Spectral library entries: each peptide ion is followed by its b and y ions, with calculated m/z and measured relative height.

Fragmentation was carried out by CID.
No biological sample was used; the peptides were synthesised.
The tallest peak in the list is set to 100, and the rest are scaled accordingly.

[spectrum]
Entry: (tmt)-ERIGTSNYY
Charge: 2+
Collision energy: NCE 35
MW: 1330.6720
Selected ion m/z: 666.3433
• 343.21 [1] = b4²⁺
• 345.14 [14] = y2
• 359.21 [13] = b1
• 393.74 [7] = b5²⁺
• 437.25 [13] = b6²⁺
• 459.19 [6] = y3
• 487.24 [38] = y8²⁺
• 494.27 [100] = b7²⁺
• 515.31 [11] = b2
• 546.22 [6] = y4
• 575.81 [83] = b8²⁺
• 628.40 [12] = b3
• 647.27 [6] = y5
• 685.42 [4] = b4
• 704.29 [3] = y6
• 786.47 [7] = b5
• 817.37 [7] = y7
• 873.50 [6] = b6
• 973.47 [13] = y8
• 987.54 [24] = b7
• 1150.61 [3] = b8

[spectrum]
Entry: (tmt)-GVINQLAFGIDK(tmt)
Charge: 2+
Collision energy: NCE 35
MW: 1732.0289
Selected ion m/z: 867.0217
• 287.19 [10] = b1
• 376.28 [100] = y1
• 386.26 [31] = b2
• 491.30 [25] = y2
• 499.34 [27] = b3
• 604.39 [10] = y3
• 613.39 [27] = b4
• 661.41 [60] = y4
• 741.45 [50] = b5
• 808.48 [59] = y5
• 854.53 [39] = b6
• 879.51 [53] = y6
• 925.57 [57] = b7
• 992.60 [34] = y7
• 1072.64 [40] = b8
• 1120.66 [13] = y8
• 1129.66 [17] = b9
• 1234.70 [38] = y9
• 1242.74 [23] = b10
• 1347.78 [24] = y10
• 1357.77 [92] = b11
• 1446.85 [4] = y11

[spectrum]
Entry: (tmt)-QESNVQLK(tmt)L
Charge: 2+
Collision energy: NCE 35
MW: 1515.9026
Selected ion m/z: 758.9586
• 358.23 [14] = b1
• 487.27 [21] = b2
• 489.36 [18] = y2
• 574.30 [6] = b3
• 602.44 [16] = y3
• 688.35 [19] = b4
• 693.41 [100] = b8²⁺
• 730.50 [19] = y4
• 787.41 [15] = b5
• 829.57 [9] = y5
• 915.47 [19] = b6
• 943.61 [8] = y6
• 1028.56 [18] = b7
• 1030.65 [27] = y7
• 1159.69 [20] = y8

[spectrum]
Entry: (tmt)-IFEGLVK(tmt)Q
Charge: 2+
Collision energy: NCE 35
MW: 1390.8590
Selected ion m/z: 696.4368
• 343.25 [51] = b1
• 387.26 [1] = y5²⁺
• 451.78 [2] = y6²⁺
• 490.32 [32] = b2
• 504.33 [40] = y2
• 525.31 [2] = y7²⁺
• 603.40 [33] = y3
• 619.37 [71] = b3
• 623.40 [64] = b7²⁺
• 676.39 [20] = b4
• 716.49 [10] = y4
• 773.51 [78] = y5
• 789.47 [33] = b5
• 888.54 [31] = b6
• 902.55 [36] = y6
• 1049.62 [100] = y7

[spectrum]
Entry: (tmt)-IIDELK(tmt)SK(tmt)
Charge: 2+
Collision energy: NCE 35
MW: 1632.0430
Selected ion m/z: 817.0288
• 343.25 [28] = b1
• 376.28 [20] = y1
• 456.34 [18] = b2
• 463.31 [23] = y2
• 467.33 [11] = y4²⁺
• 531.85 [86] = y5²⁺
• 571.37 [100] = b3
• 585.88 [10] = b6²⁺
• 589.36 [11] = y6²⁺
• 629.39 [6] = b7²⁺
• 645.91 [21] = y7²⁺
• 700.41 [35] = b4
• 820.57 [4] = y3
• 933.65 [33] = y4
• 1062.69 [93] = y5
• 1170.75 [22] = b6
• 1177.72 [36] = y6
• 1257.78 [7] = b7
• 1290.80 [45] = y7

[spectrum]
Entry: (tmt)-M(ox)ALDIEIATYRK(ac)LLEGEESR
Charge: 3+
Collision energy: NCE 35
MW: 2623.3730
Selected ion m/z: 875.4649
• 262.15 [10] = y2
• 377.21 [4] = b1
• 391.19 [9] = y3
• 448.24 [1] = b2
• 520.24 [1] = y4
• 561.33 [3] = b3
• 577.26 [36] = y5
• 629.84 [2] = y10²⁺
• 676.35 [17] = b4
• 706.30 [6] = y6
• 711.37 [3] = y11²⁺
• 761.91 [7] = b11²⁺
• 789.44 [4] = b5
• 797.42 [4] = y13²⁺
• 819.38 [8] = y7
• 846.96 [5] = b12²⁺
• 853.96 [4] = y14²⁺
• 903.51 [7] = b13²⁺
• 918.48 [15] = b6
• 932.47 [7] = y8
• 960.05 [11] = b14²⁺
• 975.02 [100] = y16²⁺
• 1024.57 [41] = b15²⁺
• 1031.56 [3] = b7
• 1032.53 [13] = y17²⁺
• 1053.08 [3] = b16²⁺
• 1089.08 [7] = y18²⁺
• 1102.57 [10] = y9
• 1117.60 [17] = b17²⁺
• 1124.59 [33] = y19²⁺
• 1182.12 [45] = b18²⁺
• 1203.65 [24] = b9
• 1225.64 [5] = b19²⁺
• 1522.79 [1] = y12

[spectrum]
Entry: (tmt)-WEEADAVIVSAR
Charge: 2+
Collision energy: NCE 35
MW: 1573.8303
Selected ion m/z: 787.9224
• 333.19 [4] = y3
• 415.74 [5] = y8²⁺
• 416.25 [13] = b1
• 432.26 [4] = y4
• 545.29 [32] = b2
• 644.41 [7] = y6
• 674.33 [28] = b3
• 715.45 [100] = y7
• 745.37 [10] = b4
• 830.47 [19] = y8
• 860.40 [83] = b5
• 901.51 [27] = y9
• 931.44 [24] = b6
• 1030.50 [71] = b7
• 1143.59 [18] = b8
• 1159.60 [31] = y11
• 1242.66 [12] = b9
• 1329.69 [3] = b10
• 1400.73 [5] = b11

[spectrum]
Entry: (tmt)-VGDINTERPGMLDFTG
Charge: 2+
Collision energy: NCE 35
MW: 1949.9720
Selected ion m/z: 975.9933
• 329.24 [6] = b1
• 386.26 [3] = b2
• 497.24 [1] = y9²⁺
• 501.29 [59] = b3
• 557.81 [5] = b8²⁺
• 614.37 [7] = b4
• 634.84 [2] = b10²⁺
• 700.36 [5] = b11²⁺
• 728.41 [7] = b5
• 740.33 [1] = y7
• 756.91 [5] = b12²⁺
• 811.88 [3] = y15²⁺
• 814.42 [100] = b13²⁺
• 829.46 [5] = b6
• 837.38 [10] = y8
• 887.95 [16] = b14²⁺
• 938.48 [12] = b15²⁺
• 958.50 [14] = b7
• 993.48 [14] = y9
• 1114.61 [11] = b8
• 1122.52 [3] = y10
• 1223.57 [5] = y11
• 1337.62 [8] = y12
• 1399.72 [2] = b11
• 1450.70 [46] = y13
• 1565.73 [2] = y14
• 1622.75 [14] = y15

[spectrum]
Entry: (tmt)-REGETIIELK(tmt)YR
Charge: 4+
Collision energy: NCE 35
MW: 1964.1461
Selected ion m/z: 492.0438
• 175.12 [13] = y1
• 193.64 [3] = b1²⁺
• 258.16 [4] = b2²⁺
• 286.67 [3] = b3²⁺
• 313.19 [3] = y5³⁺
• 338.18 [12] = y2
• 348.22 [1] = y3²⁺
• 351.19 [18] = b4²⁺
• 386.27 [5] = b1
• 388.58 [3] = y7³⁺
• 401.72 [10] = b5²⁺
• 404.77 [64] = y4²⁺
• 422.27 [5] = y8³⁺
• 458.26 [42] = b6²⁺
• 465.28 [12] = y9³⁺
• 469.29 [29] = y5²⁺
• 484.29 [5] = y10³⁺
• 514.80 [23] = b7²⁺
• 525.83 [55] = y6²⁺
• 527.30 [6] = y11³⁺
• 543.33 [100] = b10³⁺
• 572.34 [10] = b3
• 579.32 [48] = b8²⁺
• 582.37 [32] = y7²⁺
• 597.69 [58] = b11³⁺
• 632.89 [39] = y8²⁺
• 635.86 [13] = b9²⁺
• 695.44 [1] = y3
• 697.42 [5] = y9²⁺
• 701.38 [38] = b4
• 725.93 [5] = y10²⁺
• 790.45 [6] = y11²⁺
• 802.43 [1] = b5
• 808.52 [3] = y4
• 814.49 [3] = b10²⁺
• 915.51 [3] = b6

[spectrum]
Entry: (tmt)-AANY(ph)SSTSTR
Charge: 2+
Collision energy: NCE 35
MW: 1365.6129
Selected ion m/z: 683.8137
• 276.17 [38] = y2
• 301.21 [70] = b1
• 319.66 [4] = y6²⁺
• 363.20 [42] = y3
• 372.24 [51] = b2
• 441.17 [13] = y7²⁺
• 464.25 [55] = y4
• 486.29 [34] = b3
• 498.20 [17] = y8²⁺
• 551.28 [49] = y5
• 638.31 [80] = y6
• 729.32 [40] = b4
• 816.35 [100] = b5
• 881.34 [28] = y7
• 903.38 [37] = b6
• 995.38 [68] = y8
• 1004.43 [29] = b7
• 1066.42 [92] = y9
• 1091.46 [16] = b8
• 1192.51 [47] = b9